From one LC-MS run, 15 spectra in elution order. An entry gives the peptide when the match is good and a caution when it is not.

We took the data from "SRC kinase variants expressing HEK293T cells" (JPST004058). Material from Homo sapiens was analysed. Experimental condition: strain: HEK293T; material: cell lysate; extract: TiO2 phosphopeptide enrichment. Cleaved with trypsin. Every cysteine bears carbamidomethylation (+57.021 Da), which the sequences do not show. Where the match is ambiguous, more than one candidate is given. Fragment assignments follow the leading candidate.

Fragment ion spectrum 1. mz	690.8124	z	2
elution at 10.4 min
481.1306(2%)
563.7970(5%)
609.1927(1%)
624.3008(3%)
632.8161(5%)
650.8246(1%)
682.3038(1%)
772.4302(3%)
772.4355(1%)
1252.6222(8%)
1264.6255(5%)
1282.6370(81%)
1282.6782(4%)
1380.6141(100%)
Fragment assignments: prec (1380.6141), y10++ (563.7970), y7 (772.4302), b4 (481.1306), prec-NH3++ (682.3038), b5 (609.1927)
Peptide call: SS(+79.97)PEQPRPSTSK (tentative) / S(+79.97)SPEQPRPSTSK (speculative)
From protein: Protein PML (PML, P29590)
Organism: Homo sapiens

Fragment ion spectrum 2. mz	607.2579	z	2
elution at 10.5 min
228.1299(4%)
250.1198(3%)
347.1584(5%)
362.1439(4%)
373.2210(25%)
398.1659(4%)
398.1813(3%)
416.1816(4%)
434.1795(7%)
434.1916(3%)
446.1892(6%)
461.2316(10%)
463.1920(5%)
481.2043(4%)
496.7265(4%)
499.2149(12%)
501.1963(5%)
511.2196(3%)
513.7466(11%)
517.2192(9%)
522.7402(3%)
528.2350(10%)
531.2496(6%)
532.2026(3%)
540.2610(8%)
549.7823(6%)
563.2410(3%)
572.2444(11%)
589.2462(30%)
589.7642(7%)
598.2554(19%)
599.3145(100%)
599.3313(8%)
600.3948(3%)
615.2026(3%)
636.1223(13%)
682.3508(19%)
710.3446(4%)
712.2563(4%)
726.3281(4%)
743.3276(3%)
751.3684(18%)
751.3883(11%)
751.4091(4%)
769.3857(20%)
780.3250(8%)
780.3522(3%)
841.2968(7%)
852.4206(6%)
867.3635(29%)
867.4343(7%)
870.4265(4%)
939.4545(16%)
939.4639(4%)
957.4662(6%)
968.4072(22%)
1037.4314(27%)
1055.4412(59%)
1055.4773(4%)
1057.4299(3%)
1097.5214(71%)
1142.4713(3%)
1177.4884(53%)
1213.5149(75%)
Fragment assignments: y5 (599.3145), prec (1213.5149), y9 (1055.4412), y7 (867.3635), y9-H2O (1037.4314), y3 (373.2210), y8 (968.4072), y7-H3PO4 (769.3857), prec-H2O++ (598.2554), y6-H3PO4 (682.3508), b6-H3PO4 (517.2192), y6 (780.3250), y7++ (434.1795), b8 (841.2968), y9-H3PO4 (957.4662), b4 (347.1584), y8-H3PO4 (870.4265), b5-H2O (416.1816), b7 (712.2563), b6 (615.2026), b5 (434.1916), b8-H3PO4 (743.3276), y10 (1142.4713)
Peptide call: ASSTST(+79.97)PEPTR (firm)
Mods: phosphorylation on T6
Precursor mass error: -0.9 ppm
From protein: Protein enabled homolog (ENAH, Q8N8S7)
Organism: Homo sapiens
Residues whose order the peaks leave open: P9-R11

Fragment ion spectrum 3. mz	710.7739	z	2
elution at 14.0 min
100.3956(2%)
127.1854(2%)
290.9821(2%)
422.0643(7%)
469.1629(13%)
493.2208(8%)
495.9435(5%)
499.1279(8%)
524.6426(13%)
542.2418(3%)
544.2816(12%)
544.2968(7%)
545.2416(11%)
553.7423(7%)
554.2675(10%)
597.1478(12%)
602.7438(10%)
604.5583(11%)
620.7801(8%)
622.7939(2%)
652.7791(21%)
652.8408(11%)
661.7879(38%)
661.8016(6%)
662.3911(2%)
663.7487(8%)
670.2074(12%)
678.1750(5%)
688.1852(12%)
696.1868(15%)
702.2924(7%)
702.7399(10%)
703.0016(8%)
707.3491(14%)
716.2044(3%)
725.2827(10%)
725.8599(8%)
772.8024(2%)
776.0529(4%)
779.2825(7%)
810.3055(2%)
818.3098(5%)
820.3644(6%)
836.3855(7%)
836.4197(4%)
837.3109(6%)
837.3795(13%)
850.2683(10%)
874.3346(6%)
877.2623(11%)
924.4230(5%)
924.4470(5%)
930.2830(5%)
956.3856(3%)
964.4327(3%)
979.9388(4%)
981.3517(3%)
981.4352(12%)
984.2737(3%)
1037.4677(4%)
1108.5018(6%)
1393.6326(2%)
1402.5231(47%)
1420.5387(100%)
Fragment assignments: prec (1420.5387), prec-H3PO4++ (661.7879), b7-H2O (696.1868), y7 (707.3491), y6 (544.2816), b8 (877.2623), y12++ (602.7438), b8-H3PO4 (779.2825), y12-H3PO4++ (553.7423), y8 (836.3855), y11 (1037.4677)
Peptide call: SES(+79.97)GGSEYGTGPGR (tentative) / S(+79.97)ESGGSEYGTGPGR (speculative)
From protein: Chromodomain-helicase-DNA-binding protein 3 (CHD3, Q12873)
Organism: Homo sapiens

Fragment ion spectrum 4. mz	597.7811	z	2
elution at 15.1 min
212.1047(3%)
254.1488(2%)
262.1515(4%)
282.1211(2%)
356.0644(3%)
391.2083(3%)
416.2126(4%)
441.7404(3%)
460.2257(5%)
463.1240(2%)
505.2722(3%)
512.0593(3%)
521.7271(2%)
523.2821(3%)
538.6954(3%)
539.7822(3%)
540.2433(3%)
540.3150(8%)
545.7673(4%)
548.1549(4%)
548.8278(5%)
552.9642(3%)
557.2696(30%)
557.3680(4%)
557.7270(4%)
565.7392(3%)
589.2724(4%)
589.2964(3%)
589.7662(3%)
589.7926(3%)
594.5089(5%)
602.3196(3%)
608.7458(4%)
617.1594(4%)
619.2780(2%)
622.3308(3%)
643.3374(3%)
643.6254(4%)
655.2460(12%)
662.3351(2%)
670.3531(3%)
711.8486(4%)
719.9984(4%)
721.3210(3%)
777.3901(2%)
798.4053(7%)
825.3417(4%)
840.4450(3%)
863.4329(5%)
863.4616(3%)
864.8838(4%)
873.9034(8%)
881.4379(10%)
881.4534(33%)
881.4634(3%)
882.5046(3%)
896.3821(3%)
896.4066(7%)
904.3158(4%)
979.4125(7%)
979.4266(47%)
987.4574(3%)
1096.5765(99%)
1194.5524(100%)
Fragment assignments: prec (1194.5524), y8 (979.4266), y8-H3PO4 (881.4534), y5-H3PO4 (557.2696), y5 (655.2460), b5 (540.3150), prec-NH3++ (589.2724), y2 (262.1515), y9-H3PO4++ (505.2722), b5-NH3 (523.2821), y6-H3PO4 (670.3531)
Peptide call: SKPNLPS(+79.97)ESR (good) / SKPNLPSES(+79.97)R (speculative)
Mods: phosphorylation on S7
Precursor mass error: +2.9 ppm
From protein: Serine/arginine-rich splicing factor 4 (SRSF4, Q08170)
Organism: Homo sapiens
Residues whose order the peaks leave open: S1-K2, P3-L5, P6-E8, S9-R10

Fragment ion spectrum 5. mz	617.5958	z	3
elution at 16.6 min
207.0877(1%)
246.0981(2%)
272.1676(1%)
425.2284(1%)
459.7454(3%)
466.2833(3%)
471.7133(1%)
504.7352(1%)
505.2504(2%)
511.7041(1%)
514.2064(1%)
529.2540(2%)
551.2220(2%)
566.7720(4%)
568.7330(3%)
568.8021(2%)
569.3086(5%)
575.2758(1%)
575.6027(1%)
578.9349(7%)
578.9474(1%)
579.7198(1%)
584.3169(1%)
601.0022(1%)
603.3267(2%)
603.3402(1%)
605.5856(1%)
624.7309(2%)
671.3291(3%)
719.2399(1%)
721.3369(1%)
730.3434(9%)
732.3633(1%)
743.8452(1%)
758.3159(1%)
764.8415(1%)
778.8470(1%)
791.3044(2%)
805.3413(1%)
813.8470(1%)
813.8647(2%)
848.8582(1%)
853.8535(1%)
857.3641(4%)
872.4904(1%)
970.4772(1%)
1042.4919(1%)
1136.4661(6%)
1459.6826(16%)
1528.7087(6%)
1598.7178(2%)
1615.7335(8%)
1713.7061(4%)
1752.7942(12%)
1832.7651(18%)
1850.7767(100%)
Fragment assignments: prec (1850.7767), y12 (1459.6826), y12++ (730.3434), y14-H3PO4 (1615.7335), y13-H3PO4 (1528.7087), y9++ (566.7720), y14++ (857.3641), y14 (1713.7061), b10++ (624.7309), y5 (603.3267), y13-NH3++ (805.3413), y6 (732.3633), y12-H2O++ (721.3369), b2-H2O (207.0877), b6 (719.2399), y14-NH3++ (848.8582), y13++ (813.8470), y2 (272.1676)
Peptide call: HSS(+79.97)PTEERDEPAYPR (firm)
Mods: phosphorylation on S3
Precursor mass error: +1.3 ppm
From protein: Mitogen-activated protein kinase kinase kinase 4 (MAP3K4, Q9Y6R4)
Organism: Homo sapiens
Residues whose order the peaks leave open: P4-E6, E7-D9, P11-Y13, P14-R15

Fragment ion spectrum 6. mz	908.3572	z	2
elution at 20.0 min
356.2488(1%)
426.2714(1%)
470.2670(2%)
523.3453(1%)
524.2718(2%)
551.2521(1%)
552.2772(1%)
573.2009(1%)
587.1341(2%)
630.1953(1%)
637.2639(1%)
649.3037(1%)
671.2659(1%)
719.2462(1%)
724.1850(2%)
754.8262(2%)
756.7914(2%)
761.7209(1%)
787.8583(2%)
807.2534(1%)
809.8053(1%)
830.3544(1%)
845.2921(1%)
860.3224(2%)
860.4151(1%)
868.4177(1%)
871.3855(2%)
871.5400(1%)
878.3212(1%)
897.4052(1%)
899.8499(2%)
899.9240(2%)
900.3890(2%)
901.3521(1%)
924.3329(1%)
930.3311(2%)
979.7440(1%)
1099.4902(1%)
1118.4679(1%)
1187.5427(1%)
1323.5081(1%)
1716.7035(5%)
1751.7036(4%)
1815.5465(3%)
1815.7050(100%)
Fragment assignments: prec (1815.7050), prec-NH3++ (899.8499), y10 (1099.4902), b7 (845.2921), y12 (1323.5081)
Peptide call: TPMYGS(+79.97)QTPM(+15.99)YGSGSR (speculative) / TPMYGSQT(+79.97)PM(+15.99)YGSGSR (speculative) / TPMY(+79.97)GSQTPM(+15.99)YGSGSR (speculative) / T(+79.97)PMYGSQTPM(+15.99)YGSGSR (speculative)

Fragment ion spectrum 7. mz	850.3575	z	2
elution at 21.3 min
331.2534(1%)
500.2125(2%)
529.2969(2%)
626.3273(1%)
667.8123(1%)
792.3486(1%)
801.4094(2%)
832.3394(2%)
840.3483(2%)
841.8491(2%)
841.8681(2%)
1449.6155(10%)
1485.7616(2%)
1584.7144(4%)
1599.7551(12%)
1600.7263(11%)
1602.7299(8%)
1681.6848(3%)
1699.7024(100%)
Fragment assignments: prec (1699.7024), y12 (1449.6155), prec-NH3++ (841.8491), y5 (529.2969)
Peptide call: YSPTS(+79.97)PKYS(+79.97)PTSPK (speculative) / YSPTSPKY(+79.97)S(+79.97)PTSPK (speculative) / YS(+79.97)PTSPKYS(+79.97)PTSPK (speculative) / YSPT(+79.97)SPKYS(+79.97)PTSPK (speculative)

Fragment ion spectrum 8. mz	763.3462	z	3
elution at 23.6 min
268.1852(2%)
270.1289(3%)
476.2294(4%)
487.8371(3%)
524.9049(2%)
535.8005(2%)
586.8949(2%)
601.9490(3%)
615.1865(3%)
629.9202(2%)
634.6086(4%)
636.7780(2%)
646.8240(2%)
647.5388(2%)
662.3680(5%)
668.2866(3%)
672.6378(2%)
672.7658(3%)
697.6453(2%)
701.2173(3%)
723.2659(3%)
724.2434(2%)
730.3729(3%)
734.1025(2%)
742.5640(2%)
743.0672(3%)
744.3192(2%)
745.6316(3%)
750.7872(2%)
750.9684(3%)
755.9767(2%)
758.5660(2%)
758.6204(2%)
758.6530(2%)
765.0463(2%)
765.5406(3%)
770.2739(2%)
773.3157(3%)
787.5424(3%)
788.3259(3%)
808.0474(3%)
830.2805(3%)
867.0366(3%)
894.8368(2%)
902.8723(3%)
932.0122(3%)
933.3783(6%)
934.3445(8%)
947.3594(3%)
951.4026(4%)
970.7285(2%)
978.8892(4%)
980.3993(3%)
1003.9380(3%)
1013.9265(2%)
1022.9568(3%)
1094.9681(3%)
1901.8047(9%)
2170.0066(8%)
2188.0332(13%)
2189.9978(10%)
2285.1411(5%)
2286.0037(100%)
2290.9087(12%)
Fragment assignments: b17 (1901.8047), b17++ (951.4026), y19++ (1094.9681), y15++ (902.8723), y17+++ (668.2866)
Peptide call: VSVTPPEESQNSDT(+79.97)PPRPDR (speculative) / VSVTPPEESQNS(+79.97)DTPPRPDR (speculative) / VSVTPPEES(+79.97)QNSDTPPRPDR (speculative)

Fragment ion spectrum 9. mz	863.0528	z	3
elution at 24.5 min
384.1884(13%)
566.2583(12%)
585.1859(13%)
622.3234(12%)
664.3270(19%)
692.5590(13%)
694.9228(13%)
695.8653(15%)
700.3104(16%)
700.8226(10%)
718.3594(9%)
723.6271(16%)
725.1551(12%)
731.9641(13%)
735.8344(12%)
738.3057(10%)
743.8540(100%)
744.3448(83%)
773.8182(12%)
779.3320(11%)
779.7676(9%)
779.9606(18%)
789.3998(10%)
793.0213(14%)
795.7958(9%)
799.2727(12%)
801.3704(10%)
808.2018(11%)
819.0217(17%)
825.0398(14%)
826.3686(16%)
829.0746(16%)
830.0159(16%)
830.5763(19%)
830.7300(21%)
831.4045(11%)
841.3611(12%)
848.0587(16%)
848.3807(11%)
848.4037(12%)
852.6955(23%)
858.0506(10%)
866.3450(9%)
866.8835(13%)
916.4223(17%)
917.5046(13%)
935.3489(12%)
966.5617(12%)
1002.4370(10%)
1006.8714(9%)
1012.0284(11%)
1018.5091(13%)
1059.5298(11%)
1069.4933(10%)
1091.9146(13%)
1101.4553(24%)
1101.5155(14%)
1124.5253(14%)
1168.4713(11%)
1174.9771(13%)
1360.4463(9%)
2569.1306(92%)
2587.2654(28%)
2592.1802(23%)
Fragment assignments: y13++ (743.8540), b10 (1101.4553), y16++ (916.4223), y22+++ (825.0398), y15++ (866.8835), y19-H3PO4++ (1018.5091), y14++ (801.3704), b7-H2O (738.3057)
Peptide call: NPNQSSQVMDPPTARPTEPES(+79.97)PK (tentative) / NPNQSSQVMDPPTARPT(+79.97)EPESPK (speculative)

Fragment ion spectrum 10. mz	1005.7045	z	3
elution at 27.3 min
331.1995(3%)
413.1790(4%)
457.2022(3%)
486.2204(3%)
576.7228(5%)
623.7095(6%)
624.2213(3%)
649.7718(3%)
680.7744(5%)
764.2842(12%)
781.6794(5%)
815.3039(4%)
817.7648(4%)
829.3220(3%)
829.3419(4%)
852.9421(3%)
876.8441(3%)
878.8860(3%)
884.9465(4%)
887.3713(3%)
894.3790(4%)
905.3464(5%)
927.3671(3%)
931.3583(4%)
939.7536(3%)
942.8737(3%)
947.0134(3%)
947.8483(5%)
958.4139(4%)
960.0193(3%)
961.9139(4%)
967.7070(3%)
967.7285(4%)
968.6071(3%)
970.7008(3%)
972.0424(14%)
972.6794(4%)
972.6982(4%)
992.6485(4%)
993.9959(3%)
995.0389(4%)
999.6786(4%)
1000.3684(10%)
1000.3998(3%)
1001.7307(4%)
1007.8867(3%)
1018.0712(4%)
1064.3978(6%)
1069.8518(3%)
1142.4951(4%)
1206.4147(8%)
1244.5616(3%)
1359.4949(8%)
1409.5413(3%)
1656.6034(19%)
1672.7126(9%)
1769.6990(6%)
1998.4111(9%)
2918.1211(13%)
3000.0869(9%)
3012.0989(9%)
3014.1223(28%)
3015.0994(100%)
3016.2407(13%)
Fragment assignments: prec (3015.0994), b14 (1656.6034), b13++ (764.2842), y11 (1359.4949), b15 (1769.6990), b18++ (1064.3978), y10++ (623.7095), y8-H3PO4 (905.3464), b4 (413.1790), b15-NH3++ (876.8441), y24+++ (960.0193)
Peptide call: HSTSPSLDSEY(+79.97)NEELNEDDSQS(+79.97)DEK (speculative) / HSTSPSLDSEY(+79.97)NEELNEDDS(+79.97)QSDEK (speculative) / HSTSPS(+79.97)LDSEYNEELNEDDSQS(+79.97)DEK (speculative) / HSTSPS(+79.97)LDSEYNEELNEDDS(+79.97)QSDEK (speculative)

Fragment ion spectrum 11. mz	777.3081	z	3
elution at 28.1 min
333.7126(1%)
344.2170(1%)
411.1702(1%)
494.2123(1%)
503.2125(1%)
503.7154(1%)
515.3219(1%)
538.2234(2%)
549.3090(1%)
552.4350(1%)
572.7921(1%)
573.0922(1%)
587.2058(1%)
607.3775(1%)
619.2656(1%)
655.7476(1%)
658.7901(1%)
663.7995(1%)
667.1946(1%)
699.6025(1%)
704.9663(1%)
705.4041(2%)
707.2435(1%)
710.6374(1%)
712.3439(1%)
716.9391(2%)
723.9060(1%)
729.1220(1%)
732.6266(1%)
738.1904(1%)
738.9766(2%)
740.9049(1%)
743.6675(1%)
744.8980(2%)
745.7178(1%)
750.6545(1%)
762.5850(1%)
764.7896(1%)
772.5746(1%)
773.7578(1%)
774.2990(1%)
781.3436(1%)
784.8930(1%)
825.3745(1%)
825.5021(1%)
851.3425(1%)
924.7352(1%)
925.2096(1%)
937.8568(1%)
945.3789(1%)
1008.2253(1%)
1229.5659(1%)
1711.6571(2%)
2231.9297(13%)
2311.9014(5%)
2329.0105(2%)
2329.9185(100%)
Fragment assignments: prec (2329.9185), y14 (1711.6571), y15++ (937.8568), y9-H2O++ (494.2123), y7++ (411.1702), b16-H3PO4++ (945.3789), y9++ (503.2125)
Peptide call: TPEQYYQTFS(+79.97)PSSSHS(+79.97)PAR (tentative) / TPEQYYQTFS(+79.97)PSSS(+79.97)HSPAR (speculative) / TPEQYYQTFS(+79.97)PSS(+79.97)SHSPAR (speculative) / TPEQYYQT(+79.97)FSPSSSHS(+79.97)PAR (speculative)

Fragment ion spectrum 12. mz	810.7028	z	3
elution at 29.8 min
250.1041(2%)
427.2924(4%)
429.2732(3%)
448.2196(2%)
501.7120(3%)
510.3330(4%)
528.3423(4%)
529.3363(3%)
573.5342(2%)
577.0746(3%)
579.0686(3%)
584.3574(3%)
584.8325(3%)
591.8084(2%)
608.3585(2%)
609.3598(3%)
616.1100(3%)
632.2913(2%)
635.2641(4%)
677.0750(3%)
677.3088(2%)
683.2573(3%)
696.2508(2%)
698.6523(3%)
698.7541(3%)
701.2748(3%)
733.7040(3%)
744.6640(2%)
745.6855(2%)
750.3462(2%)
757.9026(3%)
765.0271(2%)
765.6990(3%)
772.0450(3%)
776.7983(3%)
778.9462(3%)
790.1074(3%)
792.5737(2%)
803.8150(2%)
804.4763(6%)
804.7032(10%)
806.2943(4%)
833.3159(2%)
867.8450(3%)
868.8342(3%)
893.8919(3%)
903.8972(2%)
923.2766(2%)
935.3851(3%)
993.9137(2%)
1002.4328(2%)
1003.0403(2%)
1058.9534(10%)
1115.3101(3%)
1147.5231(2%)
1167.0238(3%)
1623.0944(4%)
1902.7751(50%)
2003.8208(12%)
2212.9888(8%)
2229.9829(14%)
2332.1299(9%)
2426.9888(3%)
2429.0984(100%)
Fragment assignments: y21 (1902.7751), y24 (2229.9829), y22 (2003.8208), prec-H2O+++ (804.7032), y23++ (1058.9534), b5-H2O (510.3330), b5 (528.3423), b4 (427.2924), int TLLT (429.2732), y19++ (867.8450), y17++ (803.8150)
Peptide call: VTLLTPAGATGSGGGTSGDSS(+79.97)KGEDK (speculative) / VTLLTPAGATGSGGGTSGDS(+79.97)SKGEDK (speculative) / VTLLTPAGATGSGGGTS(+79.97)GDSSKGEDK (speculative) / VTLLTPAGATGS(+79.97)GGGTSGDSSKGEDK (speculative)

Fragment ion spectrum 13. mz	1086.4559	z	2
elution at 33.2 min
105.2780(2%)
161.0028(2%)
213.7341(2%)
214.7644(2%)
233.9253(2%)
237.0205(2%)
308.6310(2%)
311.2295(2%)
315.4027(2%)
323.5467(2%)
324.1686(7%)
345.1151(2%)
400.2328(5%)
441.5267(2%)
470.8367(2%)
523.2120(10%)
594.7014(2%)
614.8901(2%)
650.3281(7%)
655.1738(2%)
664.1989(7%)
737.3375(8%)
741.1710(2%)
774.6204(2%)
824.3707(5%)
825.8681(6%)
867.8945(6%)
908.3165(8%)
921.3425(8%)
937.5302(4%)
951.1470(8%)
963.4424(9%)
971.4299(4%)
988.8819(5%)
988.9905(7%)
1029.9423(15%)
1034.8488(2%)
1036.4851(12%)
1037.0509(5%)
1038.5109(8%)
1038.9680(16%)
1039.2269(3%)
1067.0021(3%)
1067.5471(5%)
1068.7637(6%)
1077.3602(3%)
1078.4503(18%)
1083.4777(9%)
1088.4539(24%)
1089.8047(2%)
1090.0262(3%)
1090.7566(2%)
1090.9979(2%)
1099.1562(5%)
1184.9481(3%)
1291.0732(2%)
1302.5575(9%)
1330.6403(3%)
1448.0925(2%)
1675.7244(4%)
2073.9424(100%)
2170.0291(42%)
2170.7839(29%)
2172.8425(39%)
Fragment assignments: y6 (737.3375), b4-H2O (324.1686), y3 (400.2328), y7 (824.3707)
Peptide call: GGLNT(+79.97)PLHESDFSGVT(+79.97)PQR (good) / GGLNTPLHES(+79.97)DFSGVT(+79.97)PQR (speculative)
Mods: phosphorylation on T5 and phosphorylation on T16
Precursor mass error: -5.2 ppm
From protein: Cell division cycle 5-like protein (CDC5L, Q99459)
Organism: Homo sapiens
Residues whose order the peaks leave open: G1-F12, G14-T16, P17-R19

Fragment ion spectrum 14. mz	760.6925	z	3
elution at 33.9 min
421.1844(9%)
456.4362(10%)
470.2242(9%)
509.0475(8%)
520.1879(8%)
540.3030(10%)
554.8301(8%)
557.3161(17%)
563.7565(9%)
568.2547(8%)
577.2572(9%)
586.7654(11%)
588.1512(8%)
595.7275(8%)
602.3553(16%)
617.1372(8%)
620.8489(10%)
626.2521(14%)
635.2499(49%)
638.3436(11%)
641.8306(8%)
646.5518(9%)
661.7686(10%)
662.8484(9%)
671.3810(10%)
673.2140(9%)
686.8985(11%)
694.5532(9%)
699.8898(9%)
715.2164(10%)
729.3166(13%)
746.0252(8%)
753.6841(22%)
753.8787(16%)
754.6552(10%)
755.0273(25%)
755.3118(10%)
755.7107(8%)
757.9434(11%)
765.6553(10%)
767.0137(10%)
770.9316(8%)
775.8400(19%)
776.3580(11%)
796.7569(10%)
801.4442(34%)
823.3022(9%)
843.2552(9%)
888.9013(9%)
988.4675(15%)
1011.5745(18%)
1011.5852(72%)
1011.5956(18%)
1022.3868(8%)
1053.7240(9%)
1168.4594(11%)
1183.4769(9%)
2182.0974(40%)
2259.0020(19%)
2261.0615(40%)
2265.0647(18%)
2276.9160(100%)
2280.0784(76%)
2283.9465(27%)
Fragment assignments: prec (2280.0784), y9 (1011.5852), b12++ (635.2499), y7 (801.4442), prec-NH3+++ (755.0273), b15++ (775.8400), y5 (602.3553), b12-H2O++ (626.2521), b11 (1168.4594), y11++ (620.8489), y12++ (671.3810), b4 (470.2242), y12-NH3++ (662.8484), b9-H3PO4++ (421.1844), b10-H2O (1022.3868)
Peptide call: KDPES(+79.97)SGSATQTPLAQDINIK (speculative) / KDPESSGS(+79.97)ATQTPLAQDINIK (speculative) / KDPESS(+79.97)GSATQTPLAQDINIK (speculative)
From protein: Mastermind-like protein 1 (MAML1, Q92585)
Organism: Homo sapiens

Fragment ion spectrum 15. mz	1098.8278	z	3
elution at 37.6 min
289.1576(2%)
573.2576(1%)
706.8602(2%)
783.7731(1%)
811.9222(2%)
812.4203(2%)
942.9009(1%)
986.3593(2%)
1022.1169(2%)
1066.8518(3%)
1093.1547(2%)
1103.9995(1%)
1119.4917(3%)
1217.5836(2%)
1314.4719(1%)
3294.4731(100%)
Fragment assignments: prec (3294.4731), y2 (289.1576), y15++ M+1 (812.4203), y13++ (706.8602), y15++ (811.9222), prec-NH3+++ (1093.1547), b6 (573.2576), b12 (1314.4719)
Peptide call: VDGETAS(+79.97)DSESRAESAPLPVSADDTPEVLNR (speculative) / VDGETASDS(+79.97)ESRAESAPLPVSADDTPEVLNR (speculative) / VDGETASDSES(+79.97)RAESAPLPVSADDTPEVLNR (speculative) / VDGETASDSESRAES(+79.97)APLPVSADDTPEVLNR (speculative)